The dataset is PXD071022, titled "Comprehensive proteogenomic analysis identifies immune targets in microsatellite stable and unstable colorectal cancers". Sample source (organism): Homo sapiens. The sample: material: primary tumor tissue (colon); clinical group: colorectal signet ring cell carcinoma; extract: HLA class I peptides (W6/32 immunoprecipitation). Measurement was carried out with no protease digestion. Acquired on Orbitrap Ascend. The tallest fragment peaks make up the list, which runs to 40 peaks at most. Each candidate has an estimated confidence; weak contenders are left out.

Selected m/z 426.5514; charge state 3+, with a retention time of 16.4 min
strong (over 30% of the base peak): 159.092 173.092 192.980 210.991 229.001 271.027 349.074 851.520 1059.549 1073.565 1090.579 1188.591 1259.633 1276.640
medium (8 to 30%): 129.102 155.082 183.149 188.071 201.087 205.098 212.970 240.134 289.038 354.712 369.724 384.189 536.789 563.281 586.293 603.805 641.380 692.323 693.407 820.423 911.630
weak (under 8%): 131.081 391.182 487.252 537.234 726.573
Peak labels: y1 at 205.098, y4 at 563.281, y5 at 692.323, y6 at 820.423, y9++ at 603.805, b2 at 201.087, y8-H2O at 1059.549, y9-H2O at 1188.591, a2 at 173.092, W immonium at 159.092
Rank 1: AEEKKEEKTW, 0.99
PTMs: none; Molecular formula: C56H88N14O20; Calculated monoisotopic mass: 1276.6299 Da; Precursor mass error: +1.9 ppm; Share of listed intensity explained: 21%; Bonds covered: 6 of 9; Source protein: Angiomotin-like protein 1 (AMOTL1, Q8IY63); Residues: 816-825; Precursor neutral mass: 1276.632 Da; Order not shown by the fragments: E3-K4, E7-T9